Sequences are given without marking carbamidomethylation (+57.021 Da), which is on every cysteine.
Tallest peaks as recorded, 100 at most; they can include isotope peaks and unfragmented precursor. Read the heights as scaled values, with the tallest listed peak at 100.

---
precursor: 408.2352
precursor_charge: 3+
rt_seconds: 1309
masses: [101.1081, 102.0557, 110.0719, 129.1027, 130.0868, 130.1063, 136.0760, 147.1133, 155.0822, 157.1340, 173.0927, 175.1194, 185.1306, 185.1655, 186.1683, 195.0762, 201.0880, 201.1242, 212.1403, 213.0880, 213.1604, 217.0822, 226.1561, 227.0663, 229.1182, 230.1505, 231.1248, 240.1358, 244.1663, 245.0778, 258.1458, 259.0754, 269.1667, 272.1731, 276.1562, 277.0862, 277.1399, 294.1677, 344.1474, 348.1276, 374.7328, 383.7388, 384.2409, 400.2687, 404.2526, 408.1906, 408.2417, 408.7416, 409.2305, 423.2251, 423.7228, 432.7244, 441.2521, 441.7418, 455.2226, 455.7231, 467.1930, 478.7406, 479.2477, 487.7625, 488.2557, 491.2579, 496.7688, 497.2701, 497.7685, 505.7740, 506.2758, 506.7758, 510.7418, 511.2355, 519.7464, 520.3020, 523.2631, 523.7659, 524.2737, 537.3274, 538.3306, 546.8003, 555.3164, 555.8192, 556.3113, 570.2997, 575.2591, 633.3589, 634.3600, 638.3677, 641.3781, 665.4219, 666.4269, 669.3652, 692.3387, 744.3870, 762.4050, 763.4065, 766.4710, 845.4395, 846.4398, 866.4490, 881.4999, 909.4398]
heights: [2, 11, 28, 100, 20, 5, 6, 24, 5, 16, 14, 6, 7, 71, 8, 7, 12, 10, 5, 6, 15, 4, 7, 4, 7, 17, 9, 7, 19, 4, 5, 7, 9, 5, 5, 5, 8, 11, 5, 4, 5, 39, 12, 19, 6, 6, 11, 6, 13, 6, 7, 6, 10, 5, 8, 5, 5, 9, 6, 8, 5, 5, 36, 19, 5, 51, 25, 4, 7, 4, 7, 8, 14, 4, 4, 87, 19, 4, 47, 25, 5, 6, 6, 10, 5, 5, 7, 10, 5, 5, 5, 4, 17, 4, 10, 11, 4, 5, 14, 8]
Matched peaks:
147.1133  y1 +K
244.1663  y2 +P
400.2687  y3 +R
537.3274  y4 +H
269.1667  y4^2
665.4219  y5 +K
766.4710  y6 +T
383.7388  y6^2
881.4999  y7 +D
441.2521  y7^2
505.7740  y8^2 +E
213.1604  b2 +LV
129.1027  y1-H2O
130.0868  y1-NH3
226.1561  y2-H2O
520.3020  y4-NH3
374.7328  y6-H2O^2
496.7688  y8-H2O^2
546.8003  y9-NH3^2
185.1655  a2
201.1242  int(VE-CO)
212.1403  int(TK-H2O)
217.0822  int(DT)
227.0663  int(ED-H2O)
229.1182  int(VE)
230.1505  int(TK)
245.0778  int(ED)
294.1677  int(HR)
344.1474  int(VED)
101.1081  immonium K
102.0557  immonium E
110.0719  immonium H
130.1063  y1-H2O 13C
186.1683  a2 13C
384.2409  y6^2 13C
497.2701  y8-H2O^2 13C
497.7685  y8-H2O^2 13C2
506.2758  y8^2 13C
506.7758  y8^2 13C2
538.3306  y4 13C
666.4269  y5 13C
Candidate sequences:
* LVEDTKHRPK | 0.99
Chemical formula: C53H91N17O16
Bonds covered: 8 of 9
Taxon: Homo sapiens
Stretches of unproven order: L1-V2

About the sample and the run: The specimen is from Homo sapiens. Sample details: material: cell line; strain: PEO1. Enzyme: trypsin. MS2 fragmentation method: HCD.